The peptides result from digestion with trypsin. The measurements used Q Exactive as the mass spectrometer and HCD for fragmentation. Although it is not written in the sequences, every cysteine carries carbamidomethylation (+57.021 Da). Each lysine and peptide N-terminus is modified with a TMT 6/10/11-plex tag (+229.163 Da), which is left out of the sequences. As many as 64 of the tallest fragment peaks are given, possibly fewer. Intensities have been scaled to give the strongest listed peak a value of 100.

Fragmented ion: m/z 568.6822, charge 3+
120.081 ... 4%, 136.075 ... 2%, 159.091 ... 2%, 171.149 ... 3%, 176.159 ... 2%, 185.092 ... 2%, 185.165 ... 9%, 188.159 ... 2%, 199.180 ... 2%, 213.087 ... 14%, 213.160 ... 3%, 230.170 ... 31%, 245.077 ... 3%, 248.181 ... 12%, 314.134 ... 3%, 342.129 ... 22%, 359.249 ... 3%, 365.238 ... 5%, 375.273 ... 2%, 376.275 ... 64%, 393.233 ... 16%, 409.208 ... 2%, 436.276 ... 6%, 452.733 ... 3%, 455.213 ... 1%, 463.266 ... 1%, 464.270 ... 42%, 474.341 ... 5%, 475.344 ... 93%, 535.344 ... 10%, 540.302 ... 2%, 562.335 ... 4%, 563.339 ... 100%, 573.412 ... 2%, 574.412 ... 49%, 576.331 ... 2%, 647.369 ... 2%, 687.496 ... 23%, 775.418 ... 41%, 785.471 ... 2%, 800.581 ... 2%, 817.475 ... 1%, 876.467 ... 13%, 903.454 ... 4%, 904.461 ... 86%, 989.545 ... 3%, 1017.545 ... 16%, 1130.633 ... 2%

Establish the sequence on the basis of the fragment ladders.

The neutral mass is 1703.025 Da for the 3+ precursor at m/z 568.6822.

y ions: C-terminus first, starting mass water plus a proton (19.018):
y1 376.275: +357.257 = K(+229.16)
y2 475.344: +99.069 = V
y3 574.412: +99.068 = V
y4 687.496: +113.084 = L/I
y5 800.581: +113.085 = L/I
From the last y ion up to MH+: 903.45 = an unassigned stretch

We read the b series from the N-terminus, starting from a proton (1.007):
b1 393.233: +392.226 = Y with the terminal +229.16
b2 464.270: +71.037 = A
b3 563.339: +99.069 = V
b5 775.418: +212.079 = a mass that would fit D + P
b6 904.461: +129.043 = E
b7 1017.545: +113.084 = L/I
b8 1130.633: +113.088 = L/I
MH+ - H2O - last b ion: 555.39 = an unassigned stretch

Result: YAV[gap 212.079]ELLVVK, incomplete where a mass is shown. I and L are not distinguished.

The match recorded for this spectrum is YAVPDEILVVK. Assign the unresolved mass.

PD weighs 212.080, for the gap of 212.079.
The whole peptide comes to 1703.028 Da, against 1703.025 measured.

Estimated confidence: 99%
Peak annotations:
- imm. Y, 136.08
- internal PD-28, 185.09
- internal LV-28, 185.17
- internal PD, 213.09
- internal LV, 213.16
- intact tag, 230.17
- internal DE, 245.08
- internal PDE, 342.13
- y1-17, 359.25
- a1, 365.24
- y1, 376.28
- b1, 393.23
- a2, 436.28
- internal PDEI, 455.21
- b2, 464.27
- y2, 475.34
- a3, 535.34
- b3, 563.34
- y3, 574.41
- y4, 687.50
- b5, 775.42
- y5, 800.58
- a6, 876.47
- b6, 904.46
- a7, 989.55
- b7, 1017.55
- b8, 1130.63